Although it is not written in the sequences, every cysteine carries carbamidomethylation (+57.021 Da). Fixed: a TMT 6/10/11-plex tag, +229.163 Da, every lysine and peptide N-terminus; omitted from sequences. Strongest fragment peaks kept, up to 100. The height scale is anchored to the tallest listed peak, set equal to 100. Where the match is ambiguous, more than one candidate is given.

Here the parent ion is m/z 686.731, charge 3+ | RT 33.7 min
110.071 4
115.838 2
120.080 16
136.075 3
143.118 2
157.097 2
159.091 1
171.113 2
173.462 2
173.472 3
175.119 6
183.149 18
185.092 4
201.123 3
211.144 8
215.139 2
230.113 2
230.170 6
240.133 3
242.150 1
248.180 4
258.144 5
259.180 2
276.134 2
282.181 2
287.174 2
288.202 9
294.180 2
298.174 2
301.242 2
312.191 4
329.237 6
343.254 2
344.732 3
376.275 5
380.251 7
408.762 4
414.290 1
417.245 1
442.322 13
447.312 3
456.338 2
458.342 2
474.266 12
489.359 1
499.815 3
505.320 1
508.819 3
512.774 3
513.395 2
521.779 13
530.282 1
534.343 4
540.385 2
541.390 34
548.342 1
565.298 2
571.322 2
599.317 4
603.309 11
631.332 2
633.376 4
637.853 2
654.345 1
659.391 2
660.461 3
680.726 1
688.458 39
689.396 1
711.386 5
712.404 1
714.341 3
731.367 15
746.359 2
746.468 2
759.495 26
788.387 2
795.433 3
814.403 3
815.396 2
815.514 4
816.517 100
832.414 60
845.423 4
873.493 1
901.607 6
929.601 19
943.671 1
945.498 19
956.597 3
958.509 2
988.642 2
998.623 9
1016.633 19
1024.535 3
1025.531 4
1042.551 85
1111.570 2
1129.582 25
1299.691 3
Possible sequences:
* VLVFAGLSPITQEGELR, 0.99
Mods: only the fixed ones; Elemental formula: C91[13C]4H157N22[15N]O27; Monoisotopic mass: 2057.1724 Da; Share of listed intensity explained: 84%; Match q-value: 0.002
Fragment ions:
- y1, 175.12
- y2, 288.20
- y3, 417.25
- y4, 474.27
- y5, 603.31
- y6, 731.37
- y7, 832.41
- y8, 945.50
- y9, 1042.55
- y9^2+, 521.78
- y10, 1129.58
- y10^2+, 565.30
- y12, 1299.69
- b1, 329.24
- b2, 442.32
- b3, 541.39
- b4, 688.46
- b5, 759.50
- b6, 816.52
- b7, 929.60
- b8, 1016.63
- y6-NH3, 714.34
- y7-H2O, 814.40
- y7-NH3, 815.40
- y9-H2O, 1024.54
- y9-NH3, 1025.53
- y9-H2O^2+, 512.77
- y10-H2O, 1111.57
- b8-H2O, 998.62
- a1, 301.24
- a3, 513.40
- a4, 660.46
- a7, 901.61
- a8, 988.64
- parent-H2O^3+, 680.73
- int GL-CO, 143.12
- int SP-CO, 157.10
- int GL, 171.11
- int PI-CO, 183.15
- int SP, 185.09
- int LS, 201.12
- int PI, 211.14
- int IT, 215.14
- int TQ, 230.11
- int GLS-H2O, 240.13
- int AGL, 242.15
- int GLS, 258.14
- int FAG, 276.13
- int PIT-H2O, 294.18
- int LSP, 298.17
- int PIT, 312.19
- imm. F, 120.08
- intact tag, 230.17

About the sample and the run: This sample is of Thermochaetoides thermophila origin. Proteolysis: trypsin. Tandem mass spectra were obtained on Q Exactive Plus by means of HCD fragmentation.